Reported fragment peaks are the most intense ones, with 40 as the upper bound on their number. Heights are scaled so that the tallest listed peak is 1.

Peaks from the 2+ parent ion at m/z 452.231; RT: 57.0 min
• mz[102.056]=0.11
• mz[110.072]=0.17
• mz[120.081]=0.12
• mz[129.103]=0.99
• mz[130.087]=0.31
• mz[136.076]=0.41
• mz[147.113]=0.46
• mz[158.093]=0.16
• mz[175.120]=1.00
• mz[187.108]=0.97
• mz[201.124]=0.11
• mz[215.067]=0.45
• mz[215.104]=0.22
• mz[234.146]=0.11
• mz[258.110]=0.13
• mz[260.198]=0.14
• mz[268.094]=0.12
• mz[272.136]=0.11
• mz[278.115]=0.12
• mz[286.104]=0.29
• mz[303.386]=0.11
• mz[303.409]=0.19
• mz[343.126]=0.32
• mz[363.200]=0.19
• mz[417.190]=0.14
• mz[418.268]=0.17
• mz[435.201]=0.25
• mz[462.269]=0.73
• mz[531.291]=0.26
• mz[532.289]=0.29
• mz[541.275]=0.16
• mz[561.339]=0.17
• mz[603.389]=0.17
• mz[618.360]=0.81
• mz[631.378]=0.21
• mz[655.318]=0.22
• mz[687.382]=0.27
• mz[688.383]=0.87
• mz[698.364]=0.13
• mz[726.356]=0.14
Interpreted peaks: 175.120 y1 +R | 363.200 y3 +TS | 462.269 y4 +V | 561.339 y5 +V | 618.360 y6 +G | 215.067 b2 +(fo)-EG | 286.104 b3 +A | 343.126 b4 +G | 158.093 y1-NH3 | 268.094 b3-H2O | 258.110 a3 | 102.056 imm E
Peptide: (fo)-EGAGVVTSR
Estimated confidence: highly likely
Mods: formylation on the N-terminus; Elemental formula: C36H62N12O15; Calculated monoisotopic mass: 902.4458 Da; Matched intensity: 36%; Bond coverage: 6 of 8; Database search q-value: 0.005; Protein: GM14349p (anon-WO0153538.36, Q9VAC1); Protein positions: 415-423; Order not shown by the fragments: E1-G2, T7-S8

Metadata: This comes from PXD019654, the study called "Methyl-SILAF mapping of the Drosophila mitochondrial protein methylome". Species of origin: Drosophila melanogaster. The protein sample was treated with trypsin for digestion. Fragmented using HCD.